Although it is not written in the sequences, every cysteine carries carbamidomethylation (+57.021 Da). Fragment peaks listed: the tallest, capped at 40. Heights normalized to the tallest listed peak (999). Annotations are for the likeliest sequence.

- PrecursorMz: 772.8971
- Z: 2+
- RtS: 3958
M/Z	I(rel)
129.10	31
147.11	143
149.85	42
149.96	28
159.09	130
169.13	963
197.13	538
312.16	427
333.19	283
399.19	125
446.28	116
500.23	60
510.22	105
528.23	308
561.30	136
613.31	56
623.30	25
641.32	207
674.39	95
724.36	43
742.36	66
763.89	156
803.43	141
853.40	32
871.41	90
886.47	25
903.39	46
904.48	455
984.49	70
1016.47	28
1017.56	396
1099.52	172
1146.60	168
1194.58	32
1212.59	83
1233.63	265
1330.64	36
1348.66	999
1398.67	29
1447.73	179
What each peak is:
y1-H2O 129.10
y1 147.11
imm. W 159.09
a2 169.13
b2 197.13
b3 312.16
y2 333.19
b4 399.19
y3 446.28
a5 500.23
b5-H2O 510.22
b5 528.23
y4 561.30
b6-H2O 623.30
b6 641.32
y5 674.39
b7 742.36
parent-H2O++ 763.89
y6 803.43
b8-H2O 853.40
b8 871.41
y7-H2O 886.47
y7 904.48
b9 984.49
y8 1017.56
b10 1099.52
y9 1146.60
b11-H2O 1194.58
b11 1212.59
y10 1233.63
y11 1348.66
b12 1398.67
y12 1447.73
Proposed peptides: {"PVDSELTELDIWK": "99%"}
Chemical formula: C70H109N15O24
Intensity explained: 96%
Protein: Pre-mRNA-splicing factor cwf28 (cwf28, O43031)
Location: 231-243
Organism: Schizosaccharomyces pombe
Precursor neutral mass: 1543.780 Da

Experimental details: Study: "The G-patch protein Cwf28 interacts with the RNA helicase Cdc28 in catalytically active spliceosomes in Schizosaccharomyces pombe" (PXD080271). Sampled organism(s): Schizosaccharomyces pombe. The study asks which proteins associate with the essential fission yeast G-patch protein Cwf28, to place it within the spliceosome. Native Cwf28-containing complexes were isolated by tandem affinity purification from a TAP-tagged strain and identified by LC-MS/MS. Two biological replicates were each measured in technical duplicate, with no control pulldown. The sample: strain: h- cwf28-TAP::KanMX4; genotype: Cwf28 C-terminally TAP-tagged; material: tandem affinity purification eluate from cells; treatment: bait: Cwf28-TAP; medium: YE + 5S, 32 °C; extract: tandem affinity purification, tryptic digest. The proteins were cleaved with trypsin. The measurements used LTQ Orbitrap Elite as the mass spectrometer and HCD for fragmentation.